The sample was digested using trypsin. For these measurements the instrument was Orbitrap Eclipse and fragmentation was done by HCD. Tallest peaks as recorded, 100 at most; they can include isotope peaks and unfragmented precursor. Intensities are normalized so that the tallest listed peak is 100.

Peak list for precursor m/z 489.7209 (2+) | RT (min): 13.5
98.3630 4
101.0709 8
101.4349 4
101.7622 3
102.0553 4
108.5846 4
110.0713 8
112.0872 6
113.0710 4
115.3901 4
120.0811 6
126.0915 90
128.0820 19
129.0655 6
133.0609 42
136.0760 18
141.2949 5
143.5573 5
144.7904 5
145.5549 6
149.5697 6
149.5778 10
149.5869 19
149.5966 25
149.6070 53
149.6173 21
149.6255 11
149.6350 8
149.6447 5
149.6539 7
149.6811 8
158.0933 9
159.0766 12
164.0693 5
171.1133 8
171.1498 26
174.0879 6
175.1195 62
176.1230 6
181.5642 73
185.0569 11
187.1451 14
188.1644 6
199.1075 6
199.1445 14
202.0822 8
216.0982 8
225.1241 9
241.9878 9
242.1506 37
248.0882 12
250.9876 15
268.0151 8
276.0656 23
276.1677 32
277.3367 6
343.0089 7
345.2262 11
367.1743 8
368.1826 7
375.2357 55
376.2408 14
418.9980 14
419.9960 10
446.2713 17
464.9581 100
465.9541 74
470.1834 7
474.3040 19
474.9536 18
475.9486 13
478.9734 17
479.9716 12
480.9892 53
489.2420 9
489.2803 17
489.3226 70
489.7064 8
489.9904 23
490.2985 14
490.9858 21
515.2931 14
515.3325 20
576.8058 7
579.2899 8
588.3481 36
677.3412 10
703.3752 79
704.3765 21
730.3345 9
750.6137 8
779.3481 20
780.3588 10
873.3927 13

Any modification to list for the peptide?
Yes, as follows: carbamidomethylation on C2.

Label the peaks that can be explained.
175.12 -> y1 +R | 276.17 -> y2 +T | 375.24 -> y3 +V | 474.30 -> y4 +V | 588.35 -> y5 +N | 703.38 -> y6 +D | 276.07 -> b2 +DC(cam) | 158.09 -> y1-NH3 | 112.09 -> imm R-NH3 | 176.12 -> y1+i | 376.24 -> y3+i | 704.38 -> y6+i

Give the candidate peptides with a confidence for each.
DC(cam)DNVVTR (almost certain)

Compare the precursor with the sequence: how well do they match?
Taking 489.7191 as the calculated m/z, the error equals +3.7 ppm.

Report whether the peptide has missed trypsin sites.
No.